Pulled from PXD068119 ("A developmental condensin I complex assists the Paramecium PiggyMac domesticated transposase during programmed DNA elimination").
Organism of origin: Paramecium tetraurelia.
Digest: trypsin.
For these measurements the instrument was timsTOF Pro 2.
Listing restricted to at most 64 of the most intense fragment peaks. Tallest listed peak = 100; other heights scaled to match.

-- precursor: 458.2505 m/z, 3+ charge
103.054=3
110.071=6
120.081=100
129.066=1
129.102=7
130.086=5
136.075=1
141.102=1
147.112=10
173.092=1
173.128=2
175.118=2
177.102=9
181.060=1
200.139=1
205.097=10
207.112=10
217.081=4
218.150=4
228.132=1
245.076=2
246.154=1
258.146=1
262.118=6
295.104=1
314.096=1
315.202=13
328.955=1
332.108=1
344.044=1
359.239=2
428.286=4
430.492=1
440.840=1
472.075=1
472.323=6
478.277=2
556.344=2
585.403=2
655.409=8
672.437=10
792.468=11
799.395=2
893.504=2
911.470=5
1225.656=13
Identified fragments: 147.112 [y1], 218.150 [y2], 315.202 [y3], 428.286 [y4], 556.344 [y5], 655.409 [y6], 792.468 [y7], 1225.656 [y12], 205.097 [b2], 262.118 [b3], 129.102 [y1-H2O], 130.086 [y1-NH3], 200.139 [y2-H2O], 799.395 [b8-H2O], 177.102 [a2], 173.092 [internal AT], 228.132 [internal VQ], 478.277 [internal HVQL], 110.071 [immonium H], 120.081 [immonium F]
Call: FGGFATHVQLPAK [0.99]
PTMs: none; Chemical formula: C65H97N17O16; Calculated monoisotopic mass: 1371.7299 Da; Cleavages seen: 10 of 12; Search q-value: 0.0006; Measured neutral mass: 1371.730 Da; Order not shown by the fragments: F4-T6
Probable second peptide in the scan: DESLILAR [z=2] - 175.118 [y1], 245.076 [b2], 246.154 [y2], 332.108 [b3], 359.239 [y3], 472.323 [y4], 585.403 [y5], 672.437 [y6]